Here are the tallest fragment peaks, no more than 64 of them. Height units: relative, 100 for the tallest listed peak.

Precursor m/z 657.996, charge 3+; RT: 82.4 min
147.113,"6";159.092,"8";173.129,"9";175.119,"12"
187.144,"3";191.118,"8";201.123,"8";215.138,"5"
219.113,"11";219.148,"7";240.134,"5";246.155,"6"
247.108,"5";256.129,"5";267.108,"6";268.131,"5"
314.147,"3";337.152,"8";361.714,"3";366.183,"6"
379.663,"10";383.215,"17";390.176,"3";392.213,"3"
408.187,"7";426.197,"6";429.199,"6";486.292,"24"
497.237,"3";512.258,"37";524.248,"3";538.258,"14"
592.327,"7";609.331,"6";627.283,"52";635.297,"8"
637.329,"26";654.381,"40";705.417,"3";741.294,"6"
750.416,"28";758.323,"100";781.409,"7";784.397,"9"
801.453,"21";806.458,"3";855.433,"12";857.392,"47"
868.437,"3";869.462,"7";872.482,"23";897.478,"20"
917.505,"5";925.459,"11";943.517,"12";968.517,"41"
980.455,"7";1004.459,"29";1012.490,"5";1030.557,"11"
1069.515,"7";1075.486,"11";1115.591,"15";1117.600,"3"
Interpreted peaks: 175.119 (y1 +R), 246.155 (y2 +A), 383.215 (y3 +H), 512.258 (y4 +E), 627.283 (y5 +D), 314.147 (y5++), 758.323 (y6 +M), 379.663 (y6++), 857.392 (y7 +V), 429.199 (y7++), 1004.459 (y8 +F), 1075.486 (y9 +A), 538.258 (b5), 637.329 (b6 +V), 750.416 (b7 +I), 897.478 (b8 +F), 968.517 (b9 +A), 1115.591 (b10 +F), 366.183 (y3-NH3), 741.294 (y6-NH3), 609.331 (a6), 191.118 (internal-FA-CO), 219.113 (internal-FA), 267.108 (internal-HE)
Putative peptide: LGTHEVIFAFVMDEHAR
Reliability: very high
Modified residues: none; Chemical formula: C89H134N24O25S; Matched intensity: 61%; Backbone bonds with an ion: 12 of 16; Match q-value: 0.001; Precursor neutral mass: 1970.966 Da; Peptide ends: one end was not made by the enzyme; Stretches of unproven order: L1-E5

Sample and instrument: Derived from Rattus norvegicus. The digest was prepared with trypsin. The measurements used Q Exactive as the mass spectrometer and HCD for fragmentation.